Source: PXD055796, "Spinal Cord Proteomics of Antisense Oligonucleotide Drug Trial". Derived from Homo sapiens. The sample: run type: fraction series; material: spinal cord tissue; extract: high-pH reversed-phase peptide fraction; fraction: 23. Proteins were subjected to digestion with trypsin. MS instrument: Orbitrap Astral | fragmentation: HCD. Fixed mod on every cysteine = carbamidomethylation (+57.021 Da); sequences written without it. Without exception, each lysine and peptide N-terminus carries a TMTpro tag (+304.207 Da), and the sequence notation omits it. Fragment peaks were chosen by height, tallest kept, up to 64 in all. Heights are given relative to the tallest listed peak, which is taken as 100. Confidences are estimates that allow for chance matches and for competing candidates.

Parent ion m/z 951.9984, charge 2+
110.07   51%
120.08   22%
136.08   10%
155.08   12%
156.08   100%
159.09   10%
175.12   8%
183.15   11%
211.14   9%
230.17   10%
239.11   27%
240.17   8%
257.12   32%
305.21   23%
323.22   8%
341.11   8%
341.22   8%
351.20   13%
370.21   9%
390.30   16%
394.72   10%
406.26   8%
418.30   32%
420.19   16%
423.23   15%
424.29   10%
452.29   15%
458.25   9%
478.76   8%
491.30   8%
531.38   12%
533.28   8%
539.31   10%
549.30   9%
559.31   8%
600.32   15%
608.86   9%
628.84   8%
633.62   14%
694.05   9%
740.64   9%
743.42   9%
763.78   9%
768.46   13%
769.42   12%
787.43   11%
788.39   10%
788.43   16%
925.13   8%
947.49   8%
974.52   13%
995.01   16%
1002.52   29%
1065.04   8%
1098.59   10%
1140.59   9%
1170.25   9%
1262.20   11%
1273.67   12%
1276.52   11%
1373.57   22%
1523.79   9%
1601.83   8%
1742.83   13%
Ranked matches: {"FSTFAGSITGPLYTH": "very strong"}
Modifications: only the fixed ones
Matched intensity: 46%
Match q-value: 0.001
Source protein: Neurofilament medium polypeptide (NEFM, P07197)
Location: 412-426
Observed mass: 1901.982 Da
Specificity: one end was not made by the enzyme
Residues whose order the peaks leave open: F1-S2, T3-F4, A5-S7, T9-G10, P11-L12
Ion assignments:
110.07   51% [immonium H]
120.08   22% [immonium F]
136.08   10% [immonium Y]
155.08   12% [internal GP]
156.08   100% [y1]
159.09   10% [n/a]
175.12   8% [n/a]
183.15   11% [internal PL-CO]
211.14   9% [internal PL]
230.17   10% [n/a]
239.11   27% [y2-H2O]
240.17   8% [n/a]
257.12   32% [y2]
305.21   23% [cleaved tag]
323.22   8% [n/a]
341.11   8% [n/a]
341.22   8% [n/a]
351.20   13% [n/a]
370.21   9% [n/a]
390.30   16% [n/a]
394.72   10% [n/a]
406.26   8% [n/a]
418.30   32% [n/a]
420.19   16% [y3]
423.23   15% [n/a]
424.29   10% [a1]
452.29   15% [n/a]
458.25   9% [n/a]
478.76   8% [n/a]
491.30   8% [n/a]
531.38   12% [n/a]
533.28   8% [n/a]
539.31   10% [b2]
549.30   9% [n/a]
559.31   8% [n/a]
600.32   15% [n/a]
608.86   9% [n/a]
628.84   8% [n/a]
633.62   14% [n/a]
694.05   9% [n/a]
740.64   9% [n/a]
743.42   9% [n/a]
763.78   9% [n/a]
768.46   13% [n/a]
769.42   12% [b4-H2O]
787.43   11% [b4]
788.39   10% [y7]
788.43   16% [n/a]
925.13   8% [n/a]
947.49   8% [n/a]
974.52   13% [a7]
995.01   16% [n/a]
1002.52   29% [b7]
1065.04   8% [n/a]
1098.59   10% [n/a]
1140.59   9% [n/a]
1170.25   9% [n/a]
1262.20   11% [n/a]
1273.67   12% [b10]
1276.52   11% [n/a]
1373.57   22% [n/a]
1523.79   9% [n/a]
1601.83   8% [n/a]
1742.83   13% [n/a]